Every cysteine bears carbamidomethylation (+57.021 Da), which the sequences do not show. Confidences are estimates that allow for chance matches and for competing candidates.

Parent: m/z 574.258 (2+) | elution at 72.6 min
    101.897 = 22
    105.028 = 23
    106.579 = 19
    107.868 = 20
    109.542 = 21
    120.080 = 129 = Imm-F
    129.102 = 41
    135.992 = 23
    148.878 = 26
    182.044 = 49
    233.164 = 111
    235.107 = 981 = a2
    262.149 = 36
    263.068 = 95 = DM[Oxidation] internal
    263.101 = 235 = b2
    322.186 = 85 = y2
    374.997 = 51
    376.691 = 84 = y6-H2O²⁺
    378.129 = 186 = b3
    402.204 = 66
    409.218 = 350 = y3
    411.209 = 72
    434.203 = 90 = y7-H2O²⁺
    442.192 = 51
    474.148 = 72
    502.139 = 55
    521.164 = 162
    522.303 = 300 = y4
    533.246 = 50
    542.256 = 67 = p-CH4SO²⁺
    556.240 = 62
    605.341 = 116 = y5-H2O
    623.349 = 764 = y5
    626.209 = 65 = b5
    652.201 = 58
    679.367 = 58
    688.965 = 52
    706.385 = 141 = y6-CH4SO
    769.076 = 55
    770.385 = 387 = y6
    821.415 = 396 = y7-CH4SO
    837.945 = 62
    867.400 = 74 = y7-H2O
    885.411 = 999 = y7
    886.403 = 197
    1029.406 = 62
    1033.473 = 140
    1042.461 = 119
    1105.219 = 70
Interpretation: DFDM[Oxidation]TLSRF - firm
Mods: oxidation on M4
Formula: C50H74N12O17S
Share of listed intensity explained: 74%
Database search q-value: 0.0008
Observed mass: 1146.501 Da

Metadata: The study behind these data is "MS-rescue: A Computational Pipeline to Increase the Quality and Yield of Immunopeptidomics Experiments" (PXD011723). Organism: Homo sapiens. The sample: strain: Jurkat; material: cells; health: T-cell acute lymphoblastic leukemia; treatment: lysis with sodium deoxycholate; dose: 0.25% (w/v); extract: HLA class I immunoprecipitation (W6/32); fraction: pooled odd fractions. Note that the peptides were measured with no protease digestion. Mass spectrometer: Orbitrap Fusion Lumos.